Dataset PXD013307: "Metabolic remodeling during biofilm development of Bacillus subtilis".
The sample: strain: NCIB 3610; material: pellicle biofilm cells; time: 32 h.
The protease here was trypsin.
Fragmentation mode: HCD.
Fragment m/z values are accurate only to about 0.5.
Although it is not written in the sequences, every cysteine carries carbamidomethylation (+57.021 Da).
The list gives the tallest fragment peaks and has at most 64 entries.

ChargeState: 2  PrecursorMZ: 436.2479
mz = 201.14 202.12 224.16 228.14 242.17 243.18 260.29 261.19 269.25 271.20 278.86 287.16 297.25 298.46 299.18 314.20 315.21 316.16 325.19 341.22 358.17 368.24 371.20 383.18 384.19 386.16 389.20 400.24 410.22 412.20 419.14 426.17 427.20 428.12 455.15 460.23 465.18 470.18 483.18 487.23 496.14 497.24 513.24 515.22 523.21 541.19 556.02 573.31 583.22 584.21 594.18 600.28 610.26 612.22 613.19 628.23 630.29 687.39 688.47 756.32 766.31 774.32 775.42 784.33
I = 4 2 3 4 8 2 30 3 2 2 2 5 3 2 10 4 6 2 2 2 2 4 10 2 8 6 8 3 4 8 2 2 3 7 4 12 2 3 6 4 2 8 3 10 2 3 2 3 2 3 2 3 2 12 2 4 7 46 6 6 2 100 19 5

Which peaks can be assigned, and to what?
- 260.29: y2
- 389.20: y3
- 460.23: y4
- 573.31: y5
- 630.29: y6
- 687.39: y7
- 774.32: y8
- 299.18: b4
- 412.20: b5
- 483.18: b6
- 612.22: b7
- 371.20: y3-H2O
- 224.16: b3-H2O
- 465.18: b6-H2O
- 594.18: b7-H2O
- 384.19: a5
- 613.19: b7 isotope
- 688.47: y7 isotope
- 775.42: y8 isotope

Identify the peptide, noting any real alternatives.
PSGGLAELK
Match probability: 99%
Alternative assignments: none found

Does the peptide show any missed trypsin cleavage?
Zero missed sites.

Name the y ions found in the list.
y2, y3, y4, y5, y6, y7 and y8.

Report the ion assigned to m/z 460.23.
Peak at m/z 460.23, assigned y4: the last 4 residues (AELK), charge 1+.

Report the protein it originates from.
Aspartate aminotransferase (aspB, P53001), residues 65 to 73.